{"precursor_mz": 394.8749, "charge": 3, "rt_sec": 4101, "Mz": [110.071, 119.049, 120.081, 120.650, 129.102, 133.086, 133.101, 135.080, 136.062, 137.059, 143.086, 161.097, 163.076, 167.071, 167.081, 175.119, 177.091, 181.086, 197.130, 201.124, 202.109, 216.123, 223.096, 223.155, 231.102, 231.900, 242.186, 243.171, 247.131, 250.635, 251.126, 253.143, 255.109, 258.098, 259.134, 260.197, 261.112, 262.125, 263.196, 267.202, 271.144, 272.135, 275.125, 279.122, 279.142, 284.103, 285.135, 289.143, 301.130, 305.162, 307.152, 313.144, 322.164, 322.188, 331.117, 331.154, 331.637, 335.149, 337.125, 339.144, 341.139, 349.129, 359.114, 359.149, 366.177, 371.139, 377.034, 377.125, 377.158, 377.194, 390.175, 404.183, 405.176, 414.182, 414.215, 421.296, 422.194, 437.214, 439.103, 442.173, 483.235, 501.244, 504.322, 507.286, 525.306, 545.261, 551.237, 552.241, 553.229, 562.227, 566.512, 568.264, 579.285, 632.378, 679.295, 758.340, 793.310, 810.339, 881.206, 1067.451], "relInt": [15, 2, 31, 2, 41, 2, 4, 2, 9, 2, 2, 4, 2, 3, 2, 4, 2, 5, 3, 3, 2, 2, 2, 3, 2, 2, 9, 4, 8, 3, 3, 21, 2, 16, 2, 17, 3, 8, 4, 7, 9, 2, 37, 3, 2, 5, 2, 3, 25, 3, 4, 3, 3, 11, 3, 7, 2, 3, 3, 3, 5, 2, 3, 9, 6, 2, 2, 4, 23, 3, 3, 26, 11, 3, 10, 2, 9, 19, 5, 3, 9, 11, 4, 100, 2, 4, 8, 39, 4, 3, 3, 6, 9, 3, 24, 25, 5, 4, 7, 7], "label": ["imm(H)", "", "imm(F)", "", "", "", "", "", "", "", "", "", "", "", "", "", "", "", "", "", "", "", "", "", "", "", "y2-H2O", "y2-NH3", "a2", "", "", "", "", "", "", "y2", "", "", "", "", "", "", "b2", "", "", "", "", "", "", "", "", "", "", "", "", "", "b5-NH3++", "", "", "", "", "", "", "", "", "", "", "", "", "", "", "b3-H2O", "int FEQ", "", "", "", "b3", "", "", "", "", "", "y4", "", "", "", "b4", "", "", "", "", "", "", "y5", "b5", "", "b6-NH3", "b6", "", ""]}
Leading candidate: HHFEQMLKL
Match confidence: 0.99
Could also be: none
Modified residues: none
Formula: C54H83N15O13S
Calculated monoisotopic mass: 1181.6015 Da
Precursor error: +1.1 ppm
Bond coverage: 6 of 8
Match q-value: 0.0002
Species: Homo sapiens
Measured neutral mass: 1181.603 Da
Likely co-fragmented peptide: YHISMDDRF, charge 3, m/z 395.18; its peaks: 301.130 -> b2, 322.188 -> y2, 414.215 -> b3, 437.214 -> y3, 501.244 -> b4, 552.241 -> y4

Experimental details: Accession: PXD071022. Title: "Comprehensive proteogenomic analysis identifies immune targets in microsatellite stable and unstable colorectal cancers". Sample: Homo sapiens. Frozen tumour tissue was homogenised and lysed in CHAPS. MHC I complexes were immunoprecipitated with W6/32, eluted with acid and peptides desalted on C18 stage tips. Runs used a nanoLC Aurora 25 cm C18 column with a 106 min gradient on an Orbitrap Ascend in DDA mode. Recorded for this sample: material: primary tumor tissue (colon); clinical group: colorectal adenocarcinoma; extract: HLA class I peptides (W6/32 immunoprecipitation). Protease digestion: not performed. Recorded on Orbitrap Ascend.